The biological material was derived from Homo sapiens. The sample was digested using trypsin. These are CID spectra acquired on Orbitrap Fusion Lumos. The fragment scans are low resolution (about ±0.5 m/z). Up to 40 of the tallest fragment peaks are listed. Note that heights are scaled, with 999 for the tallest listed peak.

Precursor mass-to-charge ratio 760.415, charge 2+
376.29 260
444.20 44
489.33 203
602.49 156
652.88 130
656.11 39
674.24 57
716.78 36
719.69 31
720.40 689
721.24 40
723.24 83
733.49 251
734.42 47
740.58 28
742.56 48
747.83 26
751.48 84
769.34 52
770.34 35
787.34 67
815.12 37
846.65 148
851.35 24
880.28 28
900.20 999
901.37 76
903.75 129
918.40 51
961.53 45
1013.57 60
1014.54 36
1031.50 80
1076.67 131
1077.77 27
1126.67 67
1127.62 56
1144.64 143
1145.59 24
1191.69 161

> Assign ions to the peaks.
376.29 y1, 489.33 y2, 602.49 y3, 733.49 y4, 846.65 y5, 961.53 y6, 652.88 y9++, 674.24 b6, 787.34 b7, 918.40 b8, 1031.50 b9, 1144.64 b10, 769.34 b7-H2O, 1013.57 b9-H2O, 1126.67 b10-H2O, 751.48 precursor-H2O++, 734.42 y4 isotope, 1145.59 b10 isotope

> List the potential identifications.
1. DTLDNDIMLIK[+229.1629], 98%

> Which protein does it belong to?
Trypsin-3 (PRSS3, P35030), residues 159 to 169.

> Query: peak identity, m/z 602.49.
You are looking at y3 at m/z 602.49, which corresponds to the last 3 residues (LIK), charge 1+.